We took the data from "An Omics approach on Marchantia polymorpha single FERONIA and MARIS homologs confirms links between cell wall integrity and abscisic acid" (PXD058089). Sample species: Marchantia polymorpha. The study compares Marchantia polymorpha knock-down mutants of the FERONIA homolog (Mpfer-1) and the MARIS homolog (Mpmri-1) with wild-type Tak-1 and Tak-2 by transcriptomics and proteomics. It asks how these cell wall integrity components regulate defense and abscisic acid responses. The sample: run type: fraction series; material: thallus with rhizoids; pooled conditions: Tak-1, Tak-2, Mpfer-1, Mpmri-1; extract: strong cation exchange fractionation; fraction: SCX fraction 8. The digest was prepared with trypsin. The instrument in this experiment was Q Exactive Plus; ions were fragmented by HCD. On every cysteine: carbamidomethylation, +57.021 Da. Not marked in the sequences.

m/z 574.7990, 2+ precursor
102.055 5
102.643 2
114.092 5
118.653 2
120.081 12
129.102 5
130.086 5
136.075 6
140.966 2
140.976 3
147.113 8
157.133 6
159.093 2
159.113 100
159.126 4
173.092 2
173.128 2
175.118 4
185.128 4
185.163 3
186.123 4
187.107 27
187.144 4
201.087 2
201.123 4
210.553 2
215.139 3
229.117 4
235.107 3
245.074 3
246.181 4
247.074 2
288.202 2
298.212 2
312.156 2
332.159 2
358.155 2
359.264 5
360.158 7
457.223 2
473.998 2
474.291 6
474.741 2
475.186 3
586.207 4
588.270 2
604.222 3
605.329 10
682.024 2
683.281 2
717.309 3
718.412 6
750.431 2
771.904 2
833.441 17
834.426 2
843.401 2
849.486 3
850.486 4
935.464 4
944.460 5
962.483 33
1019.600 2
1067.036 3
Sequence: SVEDLMDLVK
Assignment confidence: 0.99
Alternative assignments: none close
PTMs: none
Chemical formula: C49H85N11O18S
Matched intensity: 65%
Backbone bonds with an ion: 8 of 9
Neutral mass: 1147.583 Da
Residues the ladder does not order: S1-V2
Peak identities:
* 147.11 = y1
* 246.18 = y2
* 359.26 = y3
* 474.29 = y4
* 605.33 = y5
* 718.41 = y6
* 833.44 = y7
* 962.48 = y8
* 187.11 = b2
* 129.10 = y1-H2O
* 130.09 = y1-NH3
* 159.11 = a2
* 201.12 = internal-VE-CO
* 229.12 = internal-VE
* 245.07 = internal-ED
* 247.07 = internal-MD
* 360.16 = internal-DLM
* 475.19 = internal-DLMD
* 102.06 = immonium E